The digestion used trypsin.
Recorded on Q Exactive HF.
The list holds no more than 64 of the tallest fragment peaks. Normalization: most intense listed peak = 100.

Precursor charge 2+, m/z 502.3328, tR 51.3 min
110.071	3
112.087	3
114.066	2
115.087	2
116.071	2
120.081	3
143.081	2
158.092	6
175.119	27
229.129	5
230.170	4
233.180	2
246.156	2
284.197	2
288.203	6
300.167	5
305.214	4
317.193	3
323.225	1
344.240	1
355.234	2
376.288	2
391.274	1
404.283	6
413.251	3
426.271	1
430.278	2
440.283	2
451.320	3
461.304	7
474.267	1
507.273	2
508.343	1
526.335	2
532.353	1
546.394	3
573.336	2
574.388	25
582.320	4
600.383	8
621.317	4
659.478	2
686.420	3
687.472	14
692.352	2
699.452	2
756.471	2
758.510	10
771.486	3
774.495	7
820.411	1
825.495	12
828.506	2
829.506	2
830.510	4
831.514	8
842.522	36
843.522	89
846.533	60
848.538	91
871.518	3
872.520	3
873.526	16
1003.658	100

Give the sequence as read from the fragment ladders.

The precursor at m/z 502.3328 with charge 2+ has a neutral mass of 1002.651 Da.

y series, reading in from the C-terminus, initial value water plus a proton (19.018):
y1 175.119: +156.101 = R
y2 246.156: +71.037 = A
y3 317.193: +71.037 = A
y4 430.278: +113.085 = L/I
y6 600.383: +170.105 = a gap consistent with A + V, or G + L/I
Mass difference, last y ion to MH+: 403.28 = V with the terminal +304.21

Starting from a proton (1.007), the b series reads from the N-terminus:
b1 404.283: +403.276 = V with the terminal +304.21
b2 461.304: +57.021 = G
b3 574.388: +113.084 = L/I
b4 687.472: +113.084 = L/I
b5 758.510: +71.038 = A
Taking water and the last b ion from MH+ leaves 227.14 = a gap consistent with A + R, or L/I + N, or Q + V

The peptide in the match is (tmtpro)-VGLIAAR, at 1002.651 Da by calculation. The mass differences alone cannot distinguish L from I.

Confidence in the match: very high, 99%
Peak identities:
imm R-NH3 112.087
y(1)-NH3 158.092
y(1) 175.119
y(2)-NH3 229.129
y(2) 246.156
internal GLI 284.197
y(3)-NH3 300.167
cleaved tag 305.214
y(3) 317.193
internal GLIA 355.234
a(1) 376.288
b(1) 404.283
y(4)-NH3 413.251
y(4) 430.278
b(2) 461.304
y(5)-NH3 526.335
a(3) 546.394
b(3) 574.388
y(6) 600.383
a(4) 659.478
b(4) 687.472
b(5) 758.510
precursor 1003.658